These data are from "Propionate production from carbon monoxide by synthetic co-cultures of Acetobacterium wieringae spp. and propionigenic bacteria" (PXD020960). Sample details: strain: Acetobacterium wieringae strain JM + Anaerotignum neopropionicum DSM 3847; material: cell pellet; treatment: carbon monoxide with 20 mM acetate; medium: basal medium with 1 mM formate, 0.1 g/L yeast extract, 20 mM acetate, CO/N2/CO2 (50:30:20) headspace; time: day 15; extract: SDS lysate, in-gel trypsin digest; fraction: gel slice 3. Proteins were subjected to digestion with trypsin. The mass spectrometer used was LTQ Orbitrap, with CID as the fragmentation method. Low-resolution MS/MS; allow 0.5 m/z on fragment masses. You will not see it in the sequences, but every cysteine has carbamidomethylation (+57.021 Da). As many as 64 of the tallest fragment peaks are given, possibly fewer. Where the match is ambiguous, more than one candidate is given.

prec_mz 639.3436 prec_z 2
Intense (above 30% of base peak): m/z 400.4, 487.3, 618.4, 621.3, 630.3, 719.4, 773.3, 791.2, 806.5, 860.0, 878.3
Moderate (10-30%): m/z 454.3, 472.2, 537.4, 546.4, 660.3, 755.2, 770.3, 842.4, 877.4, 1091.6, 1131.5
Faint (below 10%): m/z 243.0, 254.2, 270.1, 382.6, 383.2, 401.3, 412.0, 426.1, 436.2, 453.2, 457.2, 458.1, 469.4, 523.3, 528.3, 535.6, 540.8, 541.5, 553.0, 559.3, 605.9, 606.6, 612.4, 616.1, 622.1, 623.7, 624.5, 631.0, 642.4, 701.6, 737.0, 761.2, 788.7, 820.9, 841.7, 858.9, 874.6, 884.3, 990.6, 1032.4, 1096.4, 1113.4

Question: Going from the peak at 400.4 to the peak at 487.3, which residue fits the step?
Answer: The peaks are 86.9 apart, matching serine (S) with residue mass 87.0.

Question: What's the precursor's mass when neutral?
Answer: 1276.673 Da = 2 × (m/z − 1.00728).

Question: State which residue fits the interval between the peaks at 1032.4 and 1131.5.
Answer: The residue matching the gap of 99.1 is valine (V), residue mass 99.1.

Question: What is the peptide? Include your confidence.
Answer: SVTLASTMSPGVK
Est. probability: 0.99

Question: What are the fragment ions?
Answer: 487.3 y5, 806.5 y8, 400.4 y4, 630.3 precursor-H2O 2+, 618.4 y6, 878.3 b9, 791.2 b8, 719.4 y7, 877.4 y9, 472.2 b5, 1131.5 b12, 454.3 b5-H2O, 546.4 y11 2+, 660.3 b7, 537.4 y11-H2O 2+, 1091.6 y11, 559.3 b6, 990.6 y10, 383.2 b4-H2O or y4-NH3, 642.4 b7-H2O, 270.1 b3-H2O, 1032.4 b11

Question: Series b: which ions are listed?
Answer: b5, b6, b7, b8, b9, b11 and b12.

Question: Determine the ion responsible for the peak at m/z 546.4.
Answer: It is y11 2+ at m/z 546.4: the last 11 residues (TLASTMSPGVK), charge 2+.

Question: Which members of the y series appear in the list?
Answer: y4, y5, y6, y7, y8, y9, y10 and y11.

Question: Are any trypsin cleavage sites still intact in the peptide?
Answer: No missed cleavages.